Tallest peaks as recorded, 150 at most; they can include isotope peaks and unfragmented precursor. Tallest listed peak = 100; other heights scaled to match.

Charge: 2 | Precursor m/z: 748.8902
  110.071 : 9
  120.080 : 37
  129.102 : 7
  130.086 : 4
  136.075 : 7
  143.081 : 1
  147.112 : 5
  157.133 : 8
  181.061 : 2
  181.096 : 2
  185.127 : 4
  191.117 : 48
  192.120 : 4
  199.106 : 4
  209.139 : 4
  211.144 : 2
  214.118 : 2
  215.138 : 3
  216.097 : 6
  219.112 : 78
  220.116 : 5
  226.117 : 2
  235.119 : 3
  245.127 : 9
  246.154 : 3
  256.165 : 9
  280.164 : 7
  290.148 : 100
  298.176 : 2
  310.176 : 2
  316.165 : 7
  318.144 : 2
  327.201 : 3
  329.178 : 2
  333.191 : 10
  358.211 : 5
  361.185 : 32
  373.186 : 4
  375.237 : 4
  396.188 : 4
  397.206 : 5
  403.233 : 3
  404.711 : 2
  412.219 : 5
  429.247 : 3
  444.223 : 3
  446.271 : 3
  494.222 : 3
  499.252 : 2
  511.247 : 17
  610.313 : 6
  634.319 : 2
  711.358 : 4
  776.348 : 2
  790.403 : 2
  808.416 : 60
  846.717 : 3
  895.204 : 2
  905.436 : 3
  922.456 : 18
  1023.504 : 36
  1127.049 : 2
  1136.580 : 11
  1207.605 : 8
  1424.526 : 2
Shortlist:
#1 AFAAITNPTVNSYK | 99%
Mods: none; Molecular formula: C68H105N17O21; Explained intensity: 85%; Bonds covered: 12 of 13; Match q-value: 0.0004; Precursor neutral mass: 1495.766 Da
Labelled peaks:
mz,ion
147.112,y1 +K
310.176,y2 +Y
397.206,y3 +S
511.247,y4 +N
610.313,y5 +V
711.358,y6 +T
808.416,y7 +P
404.711,y7^2+
922.456,y8 +N
1023.504,y9 +T
1136.580,y10 +I
219.112,b2 +AF
290.148,b3 +A
361.185,b4 +A
129.102,y1-18
130.086,y1-17
494.222,y4-17
790.403,y7-18
905.436,y8-17
191.117,a2
333.191,a4
143.081,internal-AA
157.133,internal-AI-28
181.096,internal-PT-18
185.127,internal-AI
199.106,internal-PT
214.118,internal-VN
215.138,internal-IT
216.097,internal-TN
256.165,internal-AAI
280.164,internal-PTV-18
298.176,internal-PTV
329.178,internal-ITN
403.233,internal-FAAI
412.219,internal-NPTV
120.080,F immonium
136.075,Y immonium
192.120,a2 isotope
220.116,b2 isotope

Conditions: Digestion: trypsin. The mass spectrometer was Q Exactive. Charge deconvolution was applied to those fragments whose charge was readable.